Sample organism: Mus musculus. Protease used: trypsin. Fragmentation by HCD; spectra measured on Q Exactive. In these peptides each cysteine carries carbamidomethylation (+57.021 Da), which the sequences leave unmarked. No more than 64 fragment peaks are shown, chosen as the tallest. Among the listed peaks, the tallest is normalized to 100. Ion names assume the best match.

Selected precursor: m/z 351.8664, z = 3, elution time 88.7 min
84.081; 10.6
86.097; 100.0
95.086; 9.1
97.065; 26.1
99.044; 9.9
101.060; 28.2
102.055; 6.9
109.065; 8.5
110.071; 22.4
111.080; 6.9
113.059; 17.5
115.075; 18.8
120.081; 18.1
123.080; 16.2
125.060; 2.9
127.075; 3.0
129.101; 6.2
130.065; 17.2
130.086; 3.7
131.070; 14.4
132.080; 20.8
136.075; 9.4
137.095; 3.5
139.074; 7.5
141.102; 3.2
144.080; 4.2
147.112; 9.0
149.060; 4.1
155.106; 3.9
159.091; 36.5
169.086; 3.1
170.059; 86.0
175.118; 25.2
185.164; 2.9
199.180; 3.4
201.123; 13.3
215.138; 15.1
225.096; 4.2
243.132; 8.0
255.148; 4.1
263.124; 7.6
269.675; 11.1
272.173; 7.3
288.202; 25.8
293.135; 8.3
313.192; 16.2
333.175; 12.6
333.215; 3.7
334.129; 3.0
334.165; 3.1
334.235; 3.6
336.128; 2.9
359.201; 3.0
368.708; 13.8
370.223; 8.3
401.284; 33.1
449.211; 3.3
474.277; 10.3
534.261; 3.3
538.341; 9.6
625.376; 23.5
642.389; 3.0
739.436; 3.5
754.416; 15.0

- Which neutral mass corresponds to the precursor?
  1052.577 Da, calculated as (m/z − 1.00728) × 3.

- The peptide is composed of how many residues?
  8 residues.

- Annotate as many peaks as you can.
  m/z 175.118: y1 +R
m/z 288.202: y2 +L
m/z 401.284: y3 +L
m/z 538.341: y4 +H
m/z 269.675: y4^2
m/z 625.376: y5 +S
m/z 313.192: y5^2
m/z 754.416: y6 +E
m/z 368.708: y6-H2O^2
m/z 272.173: a2
m/z 215.138: internal LE-CO
m/z 225.096: internal SH
m/z 243.132: internal LE
m/z 86.097: imm(L/I)
m/z 102.055: imm(E)
m/z 110.071: imm(H)
m/z 159.091: imm(W)

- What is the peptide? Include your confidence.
  #1 WLESHLLR: 99%

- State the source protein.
  Coiled-coil domain-containing protein 136 (Ccdc136, Q3TVA9), residues 266 to 273.